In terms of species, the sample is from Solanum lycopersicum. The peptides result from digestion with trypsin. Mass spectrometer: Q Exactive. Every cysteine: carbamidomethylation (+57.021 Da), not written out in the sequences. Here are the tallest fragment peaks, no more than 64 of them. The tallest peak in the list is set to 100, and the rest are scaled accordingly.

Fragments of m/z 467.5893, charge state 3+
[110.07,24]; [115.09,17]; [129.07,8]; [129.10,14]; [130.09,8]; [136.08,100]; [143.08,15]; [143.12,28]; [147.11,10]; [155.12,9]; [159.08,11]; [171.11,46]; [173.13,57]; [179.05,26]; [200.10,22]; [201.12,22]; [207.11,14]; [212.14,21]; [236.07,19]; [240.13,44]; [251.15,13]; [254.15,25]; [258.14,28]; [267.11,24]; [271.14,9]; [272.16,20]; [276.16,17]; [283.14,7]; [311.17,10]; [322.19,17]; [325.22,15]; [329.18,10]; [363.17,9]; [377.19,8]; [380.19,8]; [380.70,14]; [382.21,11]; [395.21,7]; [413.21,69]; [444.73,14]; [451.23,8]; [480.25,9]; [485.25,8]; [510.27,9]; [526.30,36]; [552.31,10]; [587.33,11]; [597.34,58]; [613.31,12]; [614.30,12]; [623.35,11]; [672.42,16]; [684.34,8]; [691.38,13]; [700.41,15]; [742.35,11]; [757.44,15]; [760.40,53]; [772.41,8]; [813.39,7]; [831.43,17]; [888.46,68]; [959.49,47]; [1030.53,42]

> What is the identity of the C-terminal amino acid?
K = lysine.

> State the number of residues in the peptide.
The peptide has 14 residues.

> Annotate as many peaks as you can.
147.11	y1 +K
276.16	y2 +E
413.21	y3 +H
207.11	y3++
526.30	y4 +L
597.34	y5 +A
760.40	y6 +Y
380.70	y6++
831.43	y7 +A
888.46	y8 +G
444.73	y8++
959.49	y9 +A
480.25	y9++
1030.53	y10 +A
171.11	b2 +LG
272.16	b3 +T
129.10	y1-H2O
130.09	y1-NH3
258.14	y2-H2O
395.21	y3-H2O
254.15	b3-H2O
552.31	b7-H2O
623.35	b8-H2O
143.12	a2
115.09	internal AA-CO
129.07	internal AG
143.08	internal AA
159.08	internal GT
173.13	internal TV-CO
200.10	internal AAG
201.12	internal TV
251.15	internal LH
267.11	internal HE
271.14	internal AAGA
322.19	internal ALH
329.18	internal GTVA
363.17	internal AGAY
380.19	internal LHE
451.23	internal ALHE
485.25	internal YALH
110.07	imm H
136.08	imm Y

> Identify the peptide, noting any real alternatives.
LGTVAAGAYALHEK
Confidence: 99%
Other contenders: none found

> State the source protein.
Abscisic stress-ripening protein 1 (ASR1, Q08655), residues 41 to 54.

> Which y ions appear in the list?
y1, y2, y3, y4, y5, y6, y7, y8, y9 and y10.